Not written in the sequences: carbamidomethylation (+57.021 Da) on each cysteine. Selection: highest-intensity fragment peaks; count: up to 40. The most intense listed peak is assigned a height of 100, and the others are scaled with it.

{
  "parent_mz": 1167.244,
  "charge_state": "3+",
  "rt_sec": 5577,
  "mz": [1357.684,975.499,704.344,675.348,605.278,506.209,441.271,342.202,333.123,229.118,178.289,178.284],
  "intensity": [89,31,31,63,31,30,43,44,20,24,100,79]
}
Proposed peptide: IDIVLWDDNPAQFVINAM(ox)APADVASIVVDEDK (confidence 90%)
Modifications: oxidation on M18; Theoretical neutral mass: 3498.7229 Da; Protein match: Transcription termination/antitermination protein NusA (nusA, P0AFF8); Species: Escherichia coli; Observed mass: 3498.710 Da; Residues whose order the peaks leave open: I1-D2, L5-A19, P20-V23, A24-I26, D29-K32
Ion assignments: 229.12 = b2, 333.12 = int(NAM(ox)), 342.20 = b3, 441.27 = b4, 506.21 = y4, 605.28 = y5, 704.34 = y6, 975.50 = y9, 1357.68 = y13

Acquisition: Origin (species): Escherichia coli. Conditions of this sample: run type: fraction series; strain: K12; material: affinity pull-down eluate from cell lysate; genotype: SPA-tagged nusG; treatment: anti-FLAG pull-down, bait NusG; extract: sulfo-SDA crosslinked tryptic peptides, peptide size exclusion fraction; fraction: SEC fraction 06. Digestion was done with trypsin. The mass spectrometer used for acquisition was Orbitrap Fusion Lumos.